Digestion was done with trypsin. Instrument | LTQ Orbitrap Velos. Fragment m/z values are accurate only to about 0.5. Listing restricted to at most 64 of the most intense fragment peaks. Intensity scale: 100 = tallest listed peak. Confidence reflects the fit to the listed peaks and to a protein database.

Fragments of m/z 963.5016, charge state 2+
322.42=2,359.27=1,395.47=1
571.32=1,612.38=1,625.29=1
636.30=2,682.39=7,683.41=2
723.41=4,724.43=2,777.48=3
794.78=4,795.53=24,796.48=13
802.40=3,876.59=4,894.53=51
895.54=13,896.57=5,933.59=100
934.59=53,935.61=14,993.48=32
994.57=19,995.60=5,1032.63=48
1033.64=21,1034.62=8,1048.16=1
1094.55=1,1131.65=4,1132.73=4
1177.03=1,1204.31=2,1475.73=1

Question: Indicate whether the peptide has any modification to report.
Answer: Yep: cyclisation to pyroglutamate on the N-terminus.

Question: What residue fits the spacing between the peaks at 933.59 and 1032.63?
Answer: That is a gap of 99.04, so it matches valine (V) (residue mass 99.07).

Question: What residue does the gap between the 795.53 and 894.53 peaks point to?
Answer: Gap: 99.00 | Match: valine (V) | Residue mass: 99.07

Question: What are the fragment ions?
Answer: 322.42 -> y2 +FR | 636.30 -> y5 +NAE | 723.41 -> y6 +S | 933.59 -> y8 +PL | 1032.63 -> y9 +V | 1131.65 -> y10 +V | 682.39 -> b7 | 795.53 -> b8 +L | 894.53 -> b9 +V | 993.48 -> b10 +V | 777.48 -> b8-H2O | 876.59 -> b9-H2O | 683.41 -> b7 isotope | 724.43 -> y6 isotope | 796.48 -> b8 isotope | 895.54 -> b9 isotope | 934.59 -> y8 isotope | 994.57 -> b10 isotope | 1033.64 -> y9 isotope

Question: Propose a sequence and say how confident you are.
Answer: [-17.0265]-QLVADDGLVVPLSNAEFR
P(correct): 99%